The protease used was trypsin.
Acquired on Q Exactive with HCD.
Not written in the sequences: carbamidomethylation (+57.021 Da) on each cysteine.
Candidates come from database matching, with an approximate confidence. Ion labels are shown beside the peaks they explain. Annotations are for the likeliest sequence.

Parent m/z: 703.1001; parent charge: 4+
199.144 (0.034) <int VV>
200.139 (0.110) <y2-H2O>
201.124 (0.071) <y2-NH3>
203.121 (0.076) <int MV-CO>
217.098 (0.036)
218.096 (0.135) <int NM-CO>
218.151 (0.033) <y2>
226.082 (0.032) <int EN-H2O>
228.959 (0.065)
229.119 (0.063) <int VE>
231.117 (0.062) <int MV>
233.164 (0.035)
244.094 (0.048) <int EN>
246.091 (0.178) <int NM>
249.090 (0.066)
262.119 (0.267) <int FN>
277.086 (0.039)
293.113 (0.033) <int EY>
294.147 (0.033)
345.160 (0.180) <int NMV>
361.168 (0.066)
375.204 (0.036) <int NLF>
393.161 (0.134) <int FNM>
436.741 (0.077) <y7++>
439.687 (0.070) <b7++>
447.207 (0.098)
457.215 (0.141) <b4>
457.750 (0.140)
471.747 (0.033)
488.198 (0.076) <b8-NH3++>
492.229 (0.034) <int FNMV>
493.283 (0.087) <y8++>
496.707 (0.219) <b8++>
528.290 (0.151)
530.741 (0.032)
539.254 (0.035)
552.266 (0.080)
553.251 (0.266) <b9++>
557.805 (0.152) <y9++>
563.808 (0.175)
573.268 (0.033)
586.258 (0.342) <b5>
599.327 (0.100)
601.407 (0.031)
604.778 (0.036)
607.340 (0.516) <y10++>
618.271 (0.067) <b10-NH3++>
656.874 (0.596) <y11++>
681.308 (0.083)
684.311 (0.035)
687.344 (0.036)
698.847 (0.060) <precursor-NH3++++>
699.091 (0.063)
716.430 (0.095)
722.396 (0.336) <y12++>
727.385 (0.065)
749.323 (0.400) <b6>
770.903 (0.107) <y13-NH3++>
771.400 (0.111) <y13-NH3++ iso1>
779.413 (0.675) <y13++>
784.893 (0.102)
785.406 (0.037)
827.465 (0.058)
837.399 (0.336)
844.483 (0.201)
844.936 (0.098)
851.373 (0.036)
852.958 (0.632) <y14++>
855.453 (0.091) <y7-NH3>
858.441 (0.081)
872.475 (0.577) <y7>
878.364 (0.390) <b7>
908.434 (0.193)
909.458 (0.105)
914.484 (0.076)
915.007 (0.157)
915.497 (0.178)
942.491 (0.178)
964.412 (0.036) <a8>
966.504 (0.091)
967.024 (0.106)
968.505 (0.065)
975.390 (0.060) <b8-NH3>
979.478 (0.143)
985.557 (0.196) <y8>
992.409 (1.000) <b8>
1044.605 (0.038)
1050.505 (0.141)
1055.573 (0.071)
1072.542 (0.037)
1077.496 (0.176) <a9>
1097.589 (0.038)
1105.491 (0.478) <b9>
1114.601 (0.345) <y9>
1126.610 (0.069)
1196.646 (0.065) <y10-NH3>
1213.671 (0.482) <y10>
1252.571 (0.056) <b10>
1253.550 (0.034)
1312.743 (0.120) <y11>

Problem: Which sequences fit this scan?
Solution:
* ARNDEYENLFNMVVEIPRWTNAK (99%)

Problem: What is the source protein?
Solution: Inorganic pyrophosphatase 2, mitochondrial (Ppa2, Q91VM9), residues 78 to 100.

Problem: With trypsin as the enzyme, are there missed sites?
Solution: The chain stayed uncut after R2 and R18, which makes 2.